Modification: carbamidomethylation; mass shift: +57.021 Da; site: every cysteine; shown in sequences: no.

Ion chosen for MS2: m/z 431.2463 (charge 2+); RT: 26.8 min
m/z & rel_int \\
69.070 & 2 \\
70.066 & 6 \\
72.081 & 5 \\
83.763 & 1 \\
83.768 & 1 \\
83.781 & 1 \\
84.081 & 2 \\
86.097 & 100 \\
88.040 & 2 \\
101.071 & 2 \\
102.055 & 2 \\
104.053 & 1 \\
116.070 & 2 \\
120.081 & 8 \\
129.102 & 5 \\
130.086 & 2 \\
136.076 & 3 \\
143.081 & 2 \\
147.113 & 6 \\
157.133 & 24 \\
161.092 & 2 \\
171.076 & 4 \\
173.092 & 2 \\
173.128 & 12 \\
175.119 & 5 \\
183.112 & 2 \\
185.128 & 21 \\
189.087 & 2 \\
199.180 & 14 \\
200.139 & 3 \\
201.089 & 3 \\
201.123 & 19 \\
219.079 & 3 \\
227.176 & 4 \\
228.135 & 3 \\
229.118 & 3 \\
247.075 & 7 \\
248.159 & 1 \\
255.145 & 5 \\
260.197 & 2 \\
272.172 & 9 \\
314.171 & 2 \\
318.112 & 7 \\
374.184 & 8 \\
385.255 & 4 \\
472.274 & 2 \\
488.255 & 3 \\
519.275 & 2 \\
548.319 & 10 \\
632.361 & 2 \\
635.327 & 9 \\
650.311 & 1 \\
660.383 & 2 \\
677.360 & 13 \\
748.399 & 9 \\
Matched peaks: 175.119 is y1; 272.172 is y2; 385.255 is y3; 548.319 is y4; 677.360 is y5; 748.399 is y6; 185.128 is b2; 314.171 is b3; 255.145 is y2-17; 157.133 is a2; 70.066 is immonium P; 86.097 is immonium L/I; 102.055 is immonium E; 136.076 is immonium Y
Suggested sequence: IAEYLPR [99%]
Theoretical neutral mass: 860.4756 Da | Precursor error: +2.8 ppm | Intensity explained: 56% | Backbone bonds with an ion: 6 of 6 | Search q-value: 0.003 | Protein: D-beta-hydroxybutyrate dehydrogenase, mitochondrial (PSYICH_LOCUS14225, A0A9P0GFN1) | Protein positions: 385-391 | Taxon: Psylliodes chrysocephalus | Residues the ladder does not order: none

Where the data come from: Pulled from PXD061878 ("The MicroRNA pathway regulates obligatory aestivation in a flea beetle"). The sample was sourced from Psylliodes chrysocephalus. Recorded for this sample: material: whole body, adult females (pool of 4). The digesting enzyme was trypsin. Fragmentation: HCD; instrument: Q Exactive.